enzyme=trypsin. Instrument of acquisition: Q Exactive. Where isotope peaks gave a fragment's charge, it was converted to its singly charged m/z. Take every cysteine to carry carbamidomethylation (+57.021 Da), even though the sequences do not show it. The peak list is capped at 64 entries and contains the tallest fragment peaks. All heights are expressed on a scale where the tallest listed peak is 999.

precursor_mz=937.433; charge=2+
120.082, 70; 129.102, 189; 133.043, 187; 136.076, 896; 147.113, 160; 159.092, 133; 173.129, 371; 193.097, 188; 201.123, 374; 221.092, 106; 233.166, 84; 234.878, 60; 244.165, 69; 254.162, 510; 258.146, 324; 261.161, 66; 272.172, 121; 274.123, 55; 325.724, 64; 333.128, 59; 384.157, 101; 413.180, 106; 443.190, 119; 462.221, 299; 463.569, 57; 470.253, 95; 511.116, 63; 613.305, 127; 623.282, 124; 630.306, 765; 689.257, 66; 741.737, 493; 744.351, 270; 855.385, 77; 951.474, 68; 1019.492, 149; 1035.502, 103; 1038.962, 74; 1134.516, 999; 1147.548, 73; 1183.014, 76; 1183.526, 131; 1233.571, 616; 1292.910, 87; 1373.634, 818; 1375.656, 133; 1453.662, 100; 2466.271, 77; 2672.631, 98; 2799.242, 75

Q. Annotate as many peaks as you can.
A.
147.113 y1 +K
462.221 y4 +DAE
630.306 y6 +PA
744.351 y7 +N
1019.492 y9 +FQ
1134.516 y10 +N(+0.98)
1233.571 y11 +V
1453.662 y13 +GY
201.123 b2 +SL
258.146 b3 +G
855.385 b8
129.102 y1-H2O
623.282 b6-H2O
173.129 a2
193.097 GY-CO internal
221.092 GY internal
384.157 YGY internal
120.082 F immonium
136.076 Y immonium

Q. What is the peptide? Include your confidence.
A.
1) SLGYGYVN(+0.98)FQNPADAEK (prob. 0.98)

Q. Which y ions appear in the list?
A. y1, y4, y6, y7, y9, y10, y11 and y13.

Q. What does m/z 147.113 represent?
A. The peak at m/z 147.113 is y1: the last residue (K), charge 1+.

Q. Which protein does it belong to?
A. Polyadenylate-binding protein (Tb09.211.2150, Q38DU2), residues 49 to 65.

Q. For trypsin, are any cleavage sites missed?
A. None.